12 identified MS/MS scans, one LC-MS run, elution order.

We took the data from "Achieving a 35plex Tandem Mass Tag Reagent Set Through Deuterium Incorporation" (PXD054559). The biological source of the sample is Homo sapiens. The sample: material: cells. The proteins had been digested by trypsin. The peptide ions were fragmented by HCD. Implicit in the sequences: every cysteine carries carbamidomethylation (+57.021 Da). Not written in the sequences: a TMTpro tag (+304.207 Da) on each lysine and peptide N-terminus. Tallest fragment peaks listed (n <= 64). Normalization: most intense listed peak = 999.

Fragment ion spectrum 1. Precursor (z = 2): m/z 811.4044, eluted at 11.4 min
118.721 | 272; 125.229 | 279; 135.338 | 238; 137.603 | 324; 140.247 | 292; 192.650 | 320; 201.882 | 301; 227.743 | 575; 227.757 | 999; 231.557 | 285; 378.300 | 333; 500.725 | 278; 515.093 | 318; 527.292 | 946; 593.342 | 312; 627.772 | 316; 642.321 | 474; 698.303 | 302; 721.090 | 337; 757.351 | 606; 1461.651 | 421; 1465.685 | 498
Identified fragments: y5+ at 527.292, y6+ at 642.321, y7+ at 757.351
Call: TVASSDDDSPPAR
Confidence: 0.90
Formula: C60[13C]7H109N17[15N]2O27
Matched intensity: 22%
Order not shown by the fragments: T1-D6, S9-R13

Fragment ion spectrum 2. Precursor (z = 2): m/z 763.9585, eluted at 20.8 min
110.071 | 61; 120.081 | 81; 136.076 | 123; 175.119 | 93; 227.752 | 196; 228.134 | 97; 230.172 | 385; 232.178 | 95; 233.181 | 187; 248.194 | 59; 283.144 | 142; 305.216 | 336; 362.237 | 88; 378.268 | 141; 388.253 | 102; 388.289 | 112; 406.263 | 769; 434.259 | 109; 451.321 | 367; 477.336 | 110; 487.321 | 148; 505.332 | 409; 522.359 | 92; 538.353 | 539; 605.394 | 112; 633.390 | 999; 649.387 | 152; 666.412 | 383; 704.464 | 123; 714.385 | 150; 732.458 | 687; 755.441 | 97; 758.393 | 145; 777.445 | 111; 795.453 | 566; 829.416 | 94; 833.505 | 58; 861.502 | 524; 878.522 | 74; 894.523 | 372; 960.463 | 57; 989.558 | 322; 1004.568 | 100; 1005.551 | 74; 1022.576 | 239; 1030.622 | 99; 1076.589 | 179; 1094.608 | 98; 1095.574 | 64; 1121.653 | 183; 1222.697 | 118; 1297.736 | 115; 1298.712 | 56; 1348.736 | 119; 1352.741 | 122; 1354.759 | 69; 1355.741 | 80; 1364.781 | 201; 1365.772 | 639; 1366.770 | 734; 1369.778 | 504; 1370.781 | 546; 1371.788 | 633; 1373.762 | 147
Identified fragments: y1+ at 451.321, y2+ at 538.353, y3+ at 666.412, y4+ at 795.453, y5+ at 894.523, y6+ at 1022.576, y7+ at 1121.653, b1+ at 406.263, b2+ at 505.332, b3+ at 633.390, b4+ at 732.458, b5+ at 861.502, b6+ at 989.558, b7+ at 1076.589, y3-NH3+ at 649.387, y4-H2O+ at 777.445, y6-H2O+ at 1004.568, y6-NH3+ at 1005.551, b2-H2O+ at 487.321, a1+ at 378.268, a2+ at 477.336, a3+ at 605.394, a4+ at 704.464, a5+ at 833.505, prec-NH3++ at 755.441, int(VQ) at 228.134, whole tag at 305.216
Call: TVQVEQSK
Confidence: 0.99
Formula: C54[13C]14H117N13[15N]4O21
Matched intensity: 55%
Order not shown by the fragments: none

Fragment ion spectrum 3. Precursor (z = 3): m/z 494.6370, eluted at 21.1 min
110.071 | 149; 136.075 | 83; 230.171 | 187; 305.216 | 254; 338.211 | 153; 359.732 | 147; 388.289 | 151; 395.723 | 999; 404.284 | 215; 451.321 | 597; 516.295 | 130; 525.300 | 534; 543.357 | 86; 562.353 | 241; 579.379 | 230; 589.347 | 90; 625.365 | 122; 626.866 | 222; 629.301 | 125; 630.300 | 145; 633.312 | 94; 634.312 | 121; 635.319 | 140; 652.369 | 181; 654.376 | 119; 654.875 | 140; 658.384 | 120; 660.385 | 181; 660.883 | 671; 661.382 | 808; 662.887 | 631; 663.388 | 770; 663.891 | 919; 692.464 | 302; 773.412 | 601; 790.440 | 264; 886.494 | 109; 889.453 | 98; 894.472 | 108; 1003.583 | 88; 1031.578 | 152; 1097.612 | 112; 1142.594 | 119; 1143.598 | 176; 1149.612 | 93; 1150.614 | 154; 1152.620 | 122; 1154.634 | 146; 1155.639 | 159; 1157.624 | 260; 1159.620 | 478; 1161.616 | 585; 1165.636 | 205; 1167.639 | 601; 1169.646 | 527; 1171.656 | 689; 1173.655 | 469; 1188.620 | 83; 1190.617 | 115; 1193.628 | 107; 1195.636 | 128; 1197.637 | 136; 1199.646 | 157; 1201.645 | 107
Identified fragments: y1+ at 451.321, y2+ at 579.379, y3+ at 692.464, b1+ at 404.284, b3++ at 338.211, b4+ at 790.440, b4++ at 395.723, b6+ at 1031.578, b6++ at 516.295, y2-NH3+ at 562.353, b2-NH3+ at 543.357, b3-NH3+ at 658.384, b4-NH3+ at 773.412, b5-NH3+ at 886.494, a6+ at 1003.583, whole tag at 305.216
Call: VRDDLQK
Confidence: 0.99
Formula: C52[13C]14H114N14[15N]4O19
Matched intensity: 26%
Order not shown by the fragments: R2-D3

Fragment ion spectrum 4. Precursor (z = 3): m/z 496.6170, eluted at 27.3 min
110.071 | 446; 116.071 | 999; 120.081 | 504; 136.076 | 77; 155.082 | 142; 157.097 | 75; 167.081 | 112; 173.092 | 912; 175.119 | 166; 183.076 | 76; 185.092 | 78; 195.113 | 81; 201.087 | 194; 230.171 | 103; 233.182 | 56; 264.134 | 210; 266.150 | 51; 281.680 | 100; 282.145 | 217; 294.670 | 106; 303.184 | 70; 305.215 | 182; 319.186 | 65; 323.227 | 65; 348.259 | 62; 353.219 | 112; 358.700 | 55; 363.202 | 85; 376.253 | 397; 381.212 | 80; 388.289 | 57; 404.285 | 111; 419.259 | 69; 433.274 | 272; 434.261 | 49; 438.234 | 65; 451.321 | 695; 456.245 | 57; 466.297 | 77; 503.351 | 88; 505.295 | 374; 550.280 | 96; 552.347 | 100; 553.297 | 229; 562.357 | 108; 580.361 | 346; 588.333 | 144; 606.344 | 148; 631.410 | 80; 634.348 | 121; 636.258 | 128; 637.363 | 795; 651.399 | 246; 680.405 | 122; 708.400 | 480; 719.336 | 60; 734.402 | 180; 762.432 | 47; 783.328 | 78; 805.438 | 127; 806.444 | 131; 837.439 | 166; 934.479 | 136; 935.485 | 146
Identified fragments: y1+ at 451.321, y2+ at 580.361, y3+ at 651.399, b1+ at 376.253, b2+ at 433.274, b4+ at 637.363, b5+ at 708.400, b6+ at 837.439, y2-H2O+ at 562.357, y2-H2O++ at 281.680, y4-H2O+ at 762.432, a1+ at 348.259, a3+ at 552.347, a5+ at 680.405, immonium F at 120.081, whole tag at 305.215
Call: AGFGAEAEK
Confidence: 0.99
Formula: C54[13C]14H108N12[15N]4O20
Matched intensity: 38%
Order not shown by the fragments: F3-G4

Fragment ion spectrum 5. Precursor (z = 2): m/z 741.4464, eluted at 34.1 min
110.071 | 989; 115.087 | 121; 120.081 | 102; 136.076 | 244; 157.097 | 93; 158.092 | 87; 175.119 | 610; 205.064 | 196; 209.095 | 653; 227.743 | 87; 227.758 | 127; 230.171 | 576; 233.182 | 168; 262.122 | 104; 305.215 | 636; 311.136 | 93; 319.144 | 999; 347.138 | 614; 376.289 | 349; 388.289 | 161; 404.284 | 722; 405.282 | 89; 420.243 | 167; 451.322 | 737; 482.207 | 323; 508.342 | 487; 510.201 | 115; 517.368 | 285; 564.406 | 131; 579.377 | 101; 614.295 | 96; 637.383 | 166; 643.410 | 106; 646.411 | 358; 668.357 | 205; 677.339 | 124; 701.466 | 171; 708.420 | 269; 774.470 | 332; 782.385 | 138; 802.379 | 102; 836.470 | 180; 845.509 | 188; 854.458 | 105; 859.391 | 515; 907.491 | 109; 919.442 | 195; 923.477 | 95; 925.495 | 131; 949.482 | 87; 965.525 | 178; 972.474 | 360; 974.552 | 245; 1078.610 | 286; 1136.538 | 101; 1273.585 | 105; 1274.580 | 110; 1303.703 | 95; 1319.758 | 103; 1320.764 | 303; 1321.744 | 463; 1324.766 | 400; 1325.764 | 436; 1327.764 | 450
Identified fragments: y1+ at 451.322, y2+ at 508.342, y3+ at 637.383, y4+ at 708.420, y6+ at 965.525, y7+ at 1078.610, b1+ at 404.284, b2+ at 517.368, b3+ at 646.411, b4+ at 774.470, b5+ at 845.509, b6+ at 974.552, a1+ at 376.289, whole tag at 305.215
Call: VLEQAEGK
Confidence: 0.99
Formula: C53[13C]14H114N12[15N]4O20
Matched intensity: 30%
Order not shown by the fragments: none

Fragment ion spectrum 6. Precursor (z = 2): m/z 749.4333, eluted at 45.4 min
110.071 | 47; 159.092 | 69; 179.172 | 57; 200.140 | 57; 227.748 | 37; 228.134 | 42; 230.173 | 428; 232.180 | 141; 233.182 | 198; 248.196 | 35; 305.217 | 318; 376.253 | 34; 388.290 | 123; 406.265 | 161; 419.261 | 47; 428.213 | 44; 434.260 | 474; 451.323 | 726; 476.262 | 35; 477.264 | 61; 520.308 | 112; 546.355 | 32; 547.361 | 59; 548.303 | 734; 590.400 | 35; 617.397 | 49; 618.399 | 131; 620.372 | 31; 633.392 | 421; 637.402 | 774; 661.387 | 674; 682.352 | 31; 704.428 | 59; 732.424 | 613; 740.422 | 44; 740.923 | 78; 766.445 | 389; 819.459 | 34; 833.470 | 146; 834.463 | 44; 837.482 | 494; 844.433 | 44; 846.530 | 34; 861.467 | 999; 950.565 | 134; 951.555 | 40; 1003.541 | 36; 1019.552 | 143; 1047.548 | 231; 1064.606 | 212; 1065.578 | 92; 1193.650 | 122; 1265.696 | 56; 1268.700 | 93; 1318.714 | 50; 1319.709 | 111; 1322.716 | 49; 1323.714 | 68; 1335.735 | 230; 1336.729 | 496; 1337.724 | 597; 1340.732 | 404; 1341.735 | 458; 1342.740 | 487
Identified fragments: y1+ at 451.323, y2+ at 637.402, y3+ at 766.445, y4+ at 837.482, y5+ at 950.565, y6+ at 1064.606, b1+ at 434.260, b2+ at 548.303, b3+ at 661.387, b4+ at 732.424, b5+ at 861.467, b6+ at 1047.548, y2-NH3+ at 620.372, b5-NH3+ at 844.433, a1+ at 406.265, a2+ at 520.308, a3+ at 633.392, a4+ at 704.428, a5+ at 833.470, a6+ at 1019.552, prec-H2O++ at 740.422, prec-NH3++ at 740.923, int(NI-CO) at 200.140, int(NI) at 228.134, int(NIAE) at 428.213, immonium W at 159.092, whole tag at 305.217
Call: ENIAEWK
Confidence: 0.99
Formula: C56[13C]14H110N12[15N]4O19
Matched intensity: 62%
Order not shown by the fragments: none

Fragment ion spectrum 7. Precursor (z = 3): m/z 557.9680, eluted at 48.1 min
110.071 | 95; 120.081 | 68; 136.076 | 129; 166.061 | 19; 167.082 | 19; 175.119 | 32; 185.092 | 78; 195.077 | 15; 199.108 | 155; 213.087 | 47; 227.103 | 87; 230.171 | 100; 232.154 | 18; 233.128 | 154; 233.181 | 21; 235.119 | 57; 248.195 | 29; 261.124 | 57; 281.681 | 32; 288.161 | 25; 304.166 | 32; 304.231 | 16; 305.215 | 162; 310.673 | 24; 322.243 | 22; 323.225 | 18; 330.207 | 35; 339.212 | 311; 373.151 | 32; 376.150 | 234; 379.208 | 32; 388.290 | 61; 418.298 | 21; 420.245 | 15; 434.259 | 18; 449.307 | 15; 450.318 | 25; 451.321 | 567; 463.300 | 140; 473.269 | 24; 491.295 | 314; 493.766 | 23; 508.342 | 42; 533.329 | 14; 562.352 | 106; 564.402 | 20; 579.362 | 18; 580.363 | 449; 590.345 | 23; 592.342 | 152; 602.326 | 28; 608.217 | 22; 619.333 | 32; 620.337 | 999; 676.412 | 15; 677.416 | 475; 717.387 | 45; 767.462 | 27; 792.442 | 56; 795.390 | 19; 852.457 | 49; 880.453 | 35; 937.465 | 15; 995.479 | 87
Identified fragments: y1+ at 451.321, y2+ at 580.363, y3+ at 677.416, y3++ at 339.212, y4+ at 792.442, b1+ at 491.295, b2+ at 620.337, b3+ at 717.387, b4+ at 880.453, b5+ at 995.479, y2-H2O+ at 562.352, y2-H2O++ at 281.681, y3-H2O++ at 330.207, b2-H2O+ at 602.326, a1+ at 463.300, a2+ at 592.342, a4+ at 852.457, int(DP-CO) at 185.092, int(EP-CO) at 199.108, int(DP) at 213.087, int(EP) at 227.103, int(PY-CO) at 233.128, int(PY) at 261.124, int(PYD) at 376.150, immonium Y at 136.076, whole tag at 305.215
Call: WEPYDPEK
Confidence: 0.99
Formula: C66[13C]14H116N12[15N]4O22
Matched intensity: 82%
Order not shown by the fragments: none

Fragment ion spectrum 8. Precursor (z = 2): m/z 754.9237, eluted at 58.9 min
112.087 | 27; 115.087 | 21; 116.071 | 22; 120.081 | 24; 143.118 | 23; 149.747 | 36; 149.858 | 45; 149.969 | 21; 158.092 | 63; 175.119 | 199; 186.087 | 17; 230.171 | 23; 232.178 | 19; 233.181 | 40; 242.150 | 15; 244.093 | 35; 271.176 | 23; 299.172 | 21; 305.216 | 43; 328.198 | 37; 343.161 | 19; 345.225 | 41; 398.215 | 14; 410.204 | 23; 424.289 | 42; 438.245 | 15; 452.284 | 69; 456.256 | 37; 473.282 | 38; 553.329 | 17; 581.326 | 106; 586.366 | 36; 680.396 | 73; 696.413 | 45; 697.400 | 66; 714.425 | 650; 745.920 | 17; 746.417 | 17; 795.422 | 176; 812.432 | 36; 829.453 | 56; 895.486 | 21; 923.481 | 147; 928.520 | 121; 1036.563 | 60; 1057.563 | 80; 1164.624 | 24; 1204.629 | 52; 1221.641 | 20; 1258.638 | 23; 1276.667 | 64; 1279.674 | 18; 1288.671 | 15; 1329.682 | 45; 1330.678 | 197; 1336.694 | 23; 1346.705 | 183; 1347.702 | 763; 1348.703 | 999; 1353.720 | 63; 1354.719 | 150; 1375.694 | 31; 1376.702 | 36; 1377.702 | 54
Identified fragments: y1+ at 175.119, y3+ at 345.225, y4+ at 473.282, y5+ at 586.366, y6+ at 714.425, y7+ at 829.453, y8+ at 928.520, y9+ at 1057.563, b1+ at 452.284, b2+ at 581.326, b3+ at 680.396, b4+ at 795.422, b5+ at 923.481, b6+ at 1036.563, b7+ at 1164.624, b8+ at 1221.641, y1-NH3+ at 158.092, y2-NH3+ at 271.176, y3-NH3+ at 328.198, y4-NH3+ at 456.256, y6-NH3+ at 697.400, y7-NH3+ at 812.432, a1+ at 424.289, a2+ at 553.329, a5+ at 895.486, prec-H2O++ at 745.920, prec-NH3++ at 746.417, int(QG) at 186.087, int(QL) at 242.150, int(DQ) at 244.093, int(LQG) at 299.172, int(VDQ) at 343.161, immonium R-NH3 at 112.087, immonium F at 120.081, whole tag at 305.216
Call: FEVDQLQGLR
Confidence: 0.99
Formula: C61[13C]7H110N16[15N]2O20
Matched intensity: 45%
Order not shown by the fragments: none

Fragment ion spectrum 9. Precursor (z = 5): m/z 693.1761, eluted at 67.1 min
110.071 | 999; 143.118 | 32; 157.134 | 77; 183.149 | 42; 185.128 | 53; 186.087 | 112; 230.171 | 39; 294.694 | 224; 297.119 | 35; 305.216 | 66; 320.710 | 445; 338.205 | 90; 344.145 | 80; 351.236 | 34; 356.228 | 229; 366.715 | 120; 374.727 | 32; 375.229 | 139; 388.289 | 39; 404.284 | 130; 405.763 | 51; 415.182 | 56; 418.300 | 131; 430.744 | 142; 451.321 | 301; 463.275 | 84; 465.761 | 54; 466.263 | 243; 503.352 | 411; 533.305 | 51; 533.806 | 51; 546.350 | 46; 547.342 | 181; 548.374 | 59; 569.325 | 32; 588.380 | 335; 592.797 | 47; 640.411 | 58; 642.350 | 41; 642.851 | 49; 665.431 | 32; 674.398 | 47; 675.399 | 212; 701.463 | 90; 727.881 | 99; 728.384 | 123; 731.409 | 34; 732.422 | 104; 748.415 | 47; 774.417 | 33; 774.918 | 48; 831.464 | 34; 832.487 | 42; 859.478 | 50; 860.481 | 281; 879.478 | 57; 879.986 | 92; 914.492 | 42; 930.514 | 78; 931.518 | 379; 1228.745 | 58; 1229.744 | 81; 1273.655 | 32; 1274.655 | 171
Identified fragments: y1+ at 451.321, y2+ at 588.380, y2++ at 294.694, y3+ at 701.463, y3++ at 351.236, y11++ at 774.417, y13++ at 879.478, b1+ at 404.284, b2+ at 503.352, b3+ at 640.411, b3++ at 320.710, b4++ at 356.228, b5++ at 405.763, b6++ at 463.275, b10++ at 642.350, b12++ at 727.881, b8-H2O++ at 533.305, int(EVD) at 344.145, immonium H at 110.071, whole tag at 305.216, b8-H2O++ isotope at 533.806, b10++ isotope at 642.851, b12++ isotope at 728.384, y11++ isotope at 774.918, y13++ isotope at 879.986
Call: VVHAVDGTAENGIHPLSSSEVDELIHK
Confidence: 0.99
Formula: C139[13C]14H247N37[15N]4O49
Matched intensity: 54%
Order not shown by the fragments: G7-E10, N11-G12, I13-H14, P15-L16, S17-L24

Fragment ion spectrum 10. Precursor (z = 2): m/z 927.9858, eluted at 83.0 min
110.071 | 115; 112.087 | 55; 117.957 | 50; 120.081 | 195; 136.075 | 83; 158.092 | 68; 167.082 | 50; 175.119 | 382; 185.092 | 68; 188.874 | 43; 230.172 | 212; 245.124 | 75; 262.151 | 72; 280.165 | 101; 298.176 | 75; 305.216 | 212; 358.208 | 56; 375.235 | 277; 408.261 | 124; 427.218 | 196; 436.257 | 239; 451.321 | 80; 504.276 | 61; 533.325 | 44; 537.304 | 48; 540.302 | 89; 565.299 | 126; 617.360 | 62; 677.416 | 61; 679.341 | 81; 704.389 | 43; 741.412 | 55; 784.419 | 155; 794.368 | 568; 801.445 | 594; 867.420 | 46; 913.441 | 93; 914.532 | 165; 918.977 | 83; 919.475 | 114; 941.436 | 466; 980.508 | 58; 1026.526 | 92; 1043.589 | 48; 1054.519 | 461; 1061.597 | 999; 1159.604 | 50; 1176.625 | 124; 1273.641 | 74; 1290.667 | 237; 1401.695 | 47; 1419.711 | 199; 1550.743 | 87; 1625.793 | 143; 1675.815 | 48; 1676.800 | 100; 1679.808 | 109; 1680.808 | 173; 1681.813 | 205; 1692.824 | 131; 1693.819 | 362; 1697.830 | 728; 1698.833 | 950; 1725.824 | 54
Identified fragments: y1+ at 175.119, y2+ at 262.151, y3+ at 375.235, y4+ at 504.276, y5+ at 617.360, y6+ at 704.389, y7+ at 801.445, y8+ at 914.532, y9+ at 1061.597, y10+ at 1176.625, y11+ at 1290.667, y12+ at 1419.711, b1+ at 436.257, b2+ at 565.299, b3+ at 679.341, b4+ at 794.368, b5+ at 941.436, b6+ at 1054.519, y1-NH3+ at 158.092, y2-NH3+ at 245.124, y3-NH3+ at 358.208, y7-NH3+ at 784.419, y9-H2O+ at 1043.589, y10-NH3+ at 1159.604, y11-NH3+ at 1273.641, y12-H2O+ at 1401.695, a1+ at 408.261, a2+ at 537.304, a5+ at 913.441, a6+ at 1026.526, prec-H2O++ at 918.977, prec-NH3++ at 919.475, int(PS-H2O) at 167.082, int(PS) at 185.092, int(LPS-H2O) at 280.165, int(LPS) at 298.176, int(PSLE) at 427.218, int(PSLEL) at 540.302, immonium R-NH3 at 112.087, immonium F at 120.081, whole tag at 305.216
Call: MENDFLPSLELSR
Confidence: 0.99
Formula: C75[13C]7H132N18[15N]2O26S
Matched intensity: 65%
Order not shown by the fragments: none

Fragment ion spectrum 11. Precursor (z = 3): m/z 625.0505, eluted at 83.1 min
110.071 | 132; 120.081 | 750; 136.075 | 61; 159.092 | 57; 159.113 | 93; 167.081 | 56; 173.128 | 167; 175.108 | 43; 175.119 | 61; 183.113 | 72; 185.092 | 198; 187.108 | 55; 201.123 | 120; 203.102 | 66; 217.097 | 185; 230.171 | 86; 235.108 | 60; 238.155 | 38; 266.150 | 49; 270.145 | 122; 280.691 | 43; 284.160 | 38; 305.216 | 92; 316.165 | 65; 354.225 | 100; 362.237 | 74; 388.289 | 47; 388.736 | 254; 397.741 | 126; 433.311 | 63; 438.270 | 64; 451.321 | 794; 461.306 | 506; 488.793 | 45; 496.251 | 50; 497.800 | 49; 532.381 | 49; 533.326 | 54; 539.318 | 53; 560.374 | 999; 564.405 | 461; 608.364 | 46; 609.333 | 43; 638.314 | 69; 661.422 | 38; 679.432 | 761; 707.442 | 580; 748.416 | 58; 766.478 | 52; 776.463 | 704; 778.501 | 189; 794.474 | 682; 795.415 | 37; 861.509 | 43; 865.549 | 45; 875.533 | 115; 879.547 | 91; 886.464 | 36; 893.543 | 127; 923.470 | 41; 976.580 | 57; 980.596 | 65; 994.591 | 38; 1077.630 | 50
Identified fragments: y1+ at 451.321, y2+ at 564.405, y3+ at 679.432, y4+ at 778.501, y5+ at 879.547, y6+ at 980.596, b1+ at 362.237, b2+ at 461.306, b3+ at 560.374, b4+ at 707.442, b5+ at 794.474, b6+ at 893.543, b7+ at 994.591, y3-H2O+ at 661.422, b5-H2O+ at 776.463, b6-H2O+ at 875.533, b7-H2O+ at 976.580, b8-H2O+ at 1077.630, a2+ at 433.311, a3+ at 532.381, a5+ at 766.478, a6+ at 865.549, int(SV-CO) at 159.113, int(VT-CO) at 173.128, int(TT-CO) at 175.108, int(VT-H2O) at 183.113, int(TT-H2O) at 185.092, int(SV) at 187.108, int(VT) at 201.123, int(TT) at 203.102, int(FS-H2O) at 217.097, int(FS) at 235.108, immonium F at 120.081, whole tag at 305.216
Call: GVVFSVTTVDLK
Confidence: 0.99
Formula: C74[13C]14H147N15[15N]4O24
Matched intensity: 81%
Order not shown by the fragments: none

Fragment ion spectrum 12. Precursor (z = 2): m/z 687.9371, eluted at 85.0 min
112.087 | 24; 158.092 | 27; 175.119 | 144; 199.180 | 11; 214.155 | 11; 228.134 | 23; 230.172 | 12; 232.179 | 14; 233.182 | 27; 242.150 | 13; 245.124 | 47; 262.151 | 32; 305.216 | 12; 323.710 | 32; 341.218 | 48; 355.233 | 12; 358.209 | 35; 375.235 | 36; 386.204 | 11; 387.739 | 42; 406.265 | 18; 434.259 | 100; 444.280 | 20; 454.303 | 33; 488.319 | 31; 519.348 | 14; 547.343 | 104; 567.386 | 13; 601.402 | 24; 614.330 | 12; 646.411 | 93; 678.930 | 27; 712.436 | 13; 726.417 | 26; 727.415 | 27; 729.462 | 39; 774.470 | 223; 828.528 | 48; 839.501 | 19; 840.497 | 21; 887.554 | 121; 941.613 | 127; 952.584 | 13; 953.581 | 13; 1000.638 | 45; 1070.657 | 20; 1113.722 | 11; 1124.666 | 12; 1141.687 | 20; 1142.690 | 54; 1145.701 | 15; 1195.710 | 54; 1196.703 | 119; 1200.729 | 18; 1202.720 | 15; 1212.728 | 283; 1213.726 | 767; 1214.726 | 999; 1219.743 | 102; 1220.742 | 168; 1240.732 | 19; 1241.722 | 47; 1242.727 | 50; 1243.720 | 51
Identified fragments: y1+ at 175.119, y2+ at 262.151, y3+ at 375.235, y4+ at 488.319, y5+ at 601.402, y6+ at 729.462, y7+ at 828.528, y8+ at 941.613, b1+ at 434.259, b2+ at 547.343, b3+ at 646.411, b4+ at 774.470, b5+ at 887.554, b6+ at 1000.638, b7+ at 1113.722, y1-NH3+ at 158.092, y2-NH3+ at 245.124, y3-NH3+ at 358.209, y6-NH3+ at 712.436, a1+ at 406.265, a2+ at 519.348, prec-H2O++ at 678.930, int(IVQ) at 341.218, int(QII) at 355.233, int(IVQI) at 454.303, immonium R-NH3 at 112.087, whole tag at 305.216
Call: EIVQIILSR
Confidence: 0.99
Formula: C56[13C]7H112N14[15N]2O17
Matched intensity: 32%
Order not shown by the fragments: none